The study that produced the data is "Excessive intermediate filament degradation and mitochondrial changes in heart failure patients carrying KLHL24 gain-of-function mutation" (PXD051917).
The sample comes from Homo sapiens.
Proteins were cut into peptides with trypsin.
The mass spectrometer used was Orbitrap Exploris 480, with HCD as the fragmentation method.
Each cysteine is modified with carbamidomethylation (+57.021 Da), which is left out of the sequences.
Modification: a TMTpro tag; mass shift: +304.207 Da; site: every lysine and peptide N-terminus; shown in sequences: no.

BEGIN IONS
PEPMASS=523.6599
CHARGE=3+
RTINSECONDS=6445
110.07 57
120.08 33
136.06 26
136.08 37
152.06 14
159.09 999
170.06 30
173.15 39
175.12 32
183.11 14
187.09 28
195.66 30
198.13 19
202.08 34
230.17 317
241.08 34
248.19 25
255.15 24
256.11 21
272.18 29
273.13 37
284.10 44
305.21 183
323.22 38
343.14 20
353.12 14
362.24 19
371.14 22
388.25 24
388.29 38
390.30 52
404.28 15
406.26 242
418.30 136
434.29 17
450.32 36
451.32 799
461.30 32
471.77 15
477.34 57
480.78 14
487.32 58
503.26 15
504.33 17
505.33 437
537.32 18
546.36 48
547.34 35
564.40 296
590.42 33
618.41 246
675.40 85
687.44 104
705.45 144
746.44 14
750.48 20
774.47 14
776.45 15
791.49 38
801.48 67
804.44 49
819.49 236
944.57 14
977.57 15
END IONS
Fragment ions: 451.32 y1+, 564.40 y2+, 750.48 y3+, 406.26 b1+, 505.33 b2+, 618.41 b3+, 705.45 b4+, 819.49 b5+, 434.29 y1-NH3+, 487.32 b2-H2O+, 687.44 b4-H2O+, 801.48 b5-H2O+, 477.34 a2+, 590.42 a3+, 791.49 a5+, 202.08 SN internal, 159.09 imm(W), 305.21 whole tag
Proposed peptides:
#1 TVISNWIK - 99%
Theoretical neutral mass: 1567.9583 Da | Error: -0.3 ppm | Intensity explained: 70% | Backbone bonds with an ion: 7 of 7 | Protein match: Crooked neck-like protein 1 (CRNKL1, Q9BZJ0) | Location: 240-247